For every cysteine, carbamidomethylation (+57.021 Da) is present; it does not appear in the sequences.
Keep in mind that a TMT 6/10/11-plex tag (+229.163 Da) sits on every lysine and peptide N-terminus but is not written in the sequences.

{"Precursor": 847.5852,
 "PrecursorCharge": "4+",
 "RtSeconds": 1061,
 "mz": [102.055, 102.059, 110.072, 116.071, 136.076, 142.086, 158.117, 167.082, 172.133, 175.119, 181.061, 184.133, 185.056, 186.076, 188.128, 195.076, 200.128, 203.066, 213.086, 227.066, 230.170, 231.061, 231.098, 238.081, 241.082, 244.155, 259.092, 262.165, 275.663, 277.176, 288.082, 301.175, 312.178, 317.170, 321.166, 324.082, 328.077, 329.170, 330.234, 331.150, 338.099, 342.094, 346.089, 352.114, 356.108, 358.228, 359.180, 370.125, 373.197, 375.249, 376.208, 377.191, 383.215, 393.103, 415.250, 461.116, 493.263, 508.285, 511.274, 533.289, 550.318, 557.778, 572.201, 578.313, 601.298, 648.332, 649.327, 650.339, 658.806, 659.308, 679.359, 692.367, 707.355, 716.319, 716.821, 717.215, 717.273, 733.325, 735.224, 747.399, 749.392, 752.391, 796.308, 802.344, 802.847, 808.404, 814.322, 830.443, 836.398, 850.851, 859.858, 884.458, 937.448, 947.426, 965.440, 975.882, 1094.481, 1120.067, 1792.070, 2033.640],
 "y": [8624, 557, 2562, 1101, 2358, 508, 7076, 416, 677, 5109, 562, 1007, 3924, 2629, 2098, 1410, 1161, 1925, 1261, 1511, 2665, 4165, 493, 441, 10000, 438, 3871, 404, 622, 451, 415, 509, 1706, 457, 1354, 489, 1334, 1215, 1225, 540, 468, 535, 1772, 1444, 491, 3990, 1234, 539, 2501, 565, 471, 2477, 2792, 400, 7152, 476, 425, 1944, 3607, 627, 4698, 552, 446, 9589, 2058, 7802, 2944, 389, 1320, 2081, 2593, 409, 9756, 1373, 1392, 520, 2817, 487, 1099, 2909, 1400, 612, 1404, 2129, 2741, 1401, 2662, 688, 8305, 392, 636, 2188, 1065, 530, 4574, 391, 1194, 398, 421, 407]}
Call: QGYEEEEDDDDDDGDDDSTEHVHQAHR
Match probability: 0.99
Mods: only the fixed ones
Chemical formula: C131[13C]4H192N39[15N]O63
Calculated mass: 3386.3154 Da
Mass error: -1.1 ppm
Cleavages seen: 20 of 26
From protein: Histidine-rich calcium-binding protein (Hrc, Q9WVE4)
Position in protein: 337-363
Species: Mus musculus
Precursor neutral mass: 3386.312 Da
Order not fixed by the main ion series: G14-D15, T19-E20
Fragment matches: 102.06 (E immonium), 110.07 (H immonium), 136.08 (Y immonium), 175.12 (y1), 185.06 (int. DS-18), 203.07 (int. DS), 213.09 (int. TE-18), 230.17 (tag ion), 231.06 (int. DD), 231.10 (int. TE), 241.08 (int. EE-18), 259.09 (int. EE), 288.08 (int. DDG), 312.18 (y2), 330.23 (a1), 346.09 (int. DDD), 358.23 (b1), 383.22 (y3), 415.25 (b2), 461.12 (int. DDDD), 493.26 (y4-18), 511.27 (y4), 550.32 (a3), 557.78 (y9(2+)), 578.31 (b3), 601.30 (y10(2+)), 648.33 (y5), 658.81 (y11(2+)), 659.31 (y11(2+) isotope), 679.36 (a4), 707.36 (b4), 716.32 (y12(2+)), 716.82 (y12(2+) isotope), 747.40 (y6), 802.34 (y14(2+)), 802.85 (y14(2+) isotope), 808.40 (a5), 836.40 (b5), 850.85 (y15-18(2+)), 859.86 (y15(2+)), 884.46 (y7), 937.45 (a6), 947.43 (b6-18), 965.44 (b6), 1094.48 (b7)

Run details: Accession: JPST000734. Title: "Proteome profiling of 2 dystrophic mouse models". The material is from Mus musculus. Peptides were generated by digestion with trypsin. Peptides were fragmented with HCD and the spectra were recorded on Q Exactive.